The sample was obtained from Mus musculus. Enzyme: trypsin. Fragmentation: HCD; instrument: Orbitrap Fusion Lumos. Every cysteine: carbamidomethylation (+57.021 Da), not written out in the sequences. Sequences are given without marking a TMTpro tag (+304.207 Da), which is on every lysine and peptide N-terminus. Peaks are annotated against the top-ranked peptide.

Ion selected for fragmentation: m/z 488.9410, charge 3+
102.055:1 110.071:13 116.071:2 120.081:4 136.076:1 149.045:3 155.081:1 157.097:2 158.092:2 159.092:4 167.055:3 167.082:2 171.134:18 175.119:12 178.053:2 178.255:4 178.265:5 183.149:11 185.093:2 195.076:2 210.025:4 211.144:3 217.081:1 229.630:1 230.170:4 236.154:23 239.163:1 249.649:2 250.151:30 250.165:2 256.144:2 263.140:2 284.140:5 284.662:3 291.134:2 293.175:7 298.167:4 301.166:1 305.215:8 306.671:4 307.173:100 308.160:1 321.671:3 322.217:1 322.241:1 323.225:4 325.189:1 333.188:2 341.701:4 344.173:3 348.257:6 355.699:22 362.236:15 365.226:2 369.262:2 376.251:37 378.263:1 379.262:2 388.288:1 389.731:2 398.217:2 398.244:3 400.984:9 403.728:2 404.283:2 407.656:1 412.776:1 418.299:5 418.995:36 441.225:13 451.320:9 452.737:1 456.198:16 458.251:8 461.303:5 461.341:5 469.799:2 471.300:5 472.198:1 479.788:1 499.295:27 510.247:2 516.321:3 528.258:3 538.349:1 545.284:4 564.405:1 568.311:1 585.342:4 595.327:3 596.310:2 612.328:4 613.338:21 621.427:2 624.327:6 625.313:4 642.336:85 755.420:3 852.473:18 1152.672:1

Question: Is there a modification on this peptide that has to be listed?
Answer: None.

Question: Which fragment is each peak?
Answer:
* 110.071 = immonium H
* 157.097 = internal PS-28
* 158.092 = y1-17
* 159.092 = immonium W
* 167.082 = internal PS-18
* 175.119 = y1
* 183.149 = internal PL-28
* 185.093 = internal PS
* 211.144 = internal PL
* 229.630 = y3^2+
* 250.151 = b2^2+
* 256.144 = internal PW-28
* 284.140 = internal PW
* 298.167 = b3-18^2+
* 305.215 = cleaved tag
* 307.173 = b3^2+
* 321.671 = y5^2+
* 325.189 = internal NPL
* 344.173 = y2-17
* 355.699 = b4^2+
* 362.236 = b1
* 403.728 = b5-17^2+
* 441.225 = y3-17
* 458.251 = y3
* 471.300 = a2
* 499.295 = b2
* 528.258 = y4-17
* 545.284 = y4
* 585.342 = a3
* 595.327 = b3-18
* 596.310 = b3-17
* 613.338 = b3
* 624.327 = y5-18
* 625.313 = y5-17
* 642.336 = y5
* 755.420 = y6
* 852.473 = y7

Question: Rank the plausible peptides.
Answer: GHNPLPSPWR
Confidence in the match: 0.99
Not ruled out: n/a

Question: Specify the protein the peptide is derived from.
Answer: Glutamine--tRNA ligase (Qars1, Q8BML9), residues 367 to 376.

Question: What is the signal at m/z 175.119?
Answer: mz=175.119; ion=y1; description=the last residue (R), charge 1+

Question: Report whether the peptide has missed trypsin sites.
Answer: No missed sites.